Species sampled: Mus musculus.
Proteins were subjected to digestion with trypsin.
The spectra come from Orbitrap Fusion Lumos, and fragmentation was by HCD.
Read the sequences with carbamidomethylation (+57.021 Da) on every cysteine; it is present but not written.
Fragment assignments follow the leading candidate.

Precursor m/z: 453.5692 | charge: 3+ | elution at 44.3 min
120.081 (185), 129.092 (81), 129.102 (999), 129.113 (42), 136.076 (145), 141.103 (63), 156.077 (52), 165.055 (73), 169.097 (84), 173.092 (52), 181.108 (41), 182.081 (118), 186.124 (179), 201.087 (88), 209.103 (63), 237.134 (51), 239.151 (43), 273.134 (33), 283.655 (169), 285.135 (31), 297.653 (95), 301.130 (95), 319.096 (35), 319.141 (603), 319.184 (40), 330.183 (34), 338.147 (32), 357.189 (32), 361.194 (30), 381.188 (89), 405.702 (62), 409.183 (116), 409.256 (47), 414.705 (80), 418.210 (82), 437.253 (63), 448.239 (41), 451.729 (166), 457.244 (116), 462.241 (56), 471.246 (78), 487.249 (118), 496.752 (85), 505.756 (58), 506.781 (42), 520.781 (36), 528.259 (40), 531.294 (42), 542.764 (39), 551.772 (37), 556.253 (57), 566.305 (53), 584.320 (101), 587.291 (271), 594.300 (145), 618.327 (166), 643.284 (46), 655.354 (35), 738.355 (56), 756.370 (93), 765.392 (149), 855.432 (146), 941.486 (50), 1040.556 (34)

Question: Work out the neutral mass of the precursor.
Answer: From (m/z − 1.00728) × 3 we get 1357.686 Da.

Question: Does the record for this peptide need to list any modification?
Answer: Modifications to report: none.

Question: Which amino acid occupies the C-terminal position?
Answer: Tyrosine, i.e. Y.

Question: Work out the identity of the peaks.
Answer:
182.08	y1
319.14	y2
418.21	y3
531.29	y4
618.33	y5
765.39	y6
451.73	y7²⁺
487.25	y8²⁺
551.77	y9²⁺
587.29	y10²⁺
186.12	b2
457.24	b5
594.30	b6
297.65	b6²⁺
414.71	b8²⁺
941.49	b9
471.25	b9²⁺
1040.56	b10
520.78	b10²⁺
301.13	y2-H2O
542.76	y9-H2O²⁺
169.10	b2-NH3
239.15	b3-H2O
120.08	b3-H2O²⁺
405.70	b8-H2O²⁺
462.24	b9-H2O²⁺
566.31	a6
173.09	internal AE-CO
181.11	internal AH-CO
201.09	internal AE
209.10	internal AH
237.13	internal VH
285.14	internal HF
338.15	internal EAH
409.18	internal AEAH
437.25	internal SLVH
136.08	immonium Y

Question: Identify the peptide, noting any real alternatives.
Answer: GKAEAHFSLVHY
Posterior probability: 90%

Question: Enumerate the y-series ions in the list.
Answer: y1, y2, y3, y4, y5, y6, y7, y8, y9 and y10.

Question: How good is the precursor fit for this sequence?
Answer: Against the calculated m/z of 453.5666, the error is +5.8 ppm.

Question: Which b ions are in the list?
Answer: b2, b5, b6, b8, b9 and b10.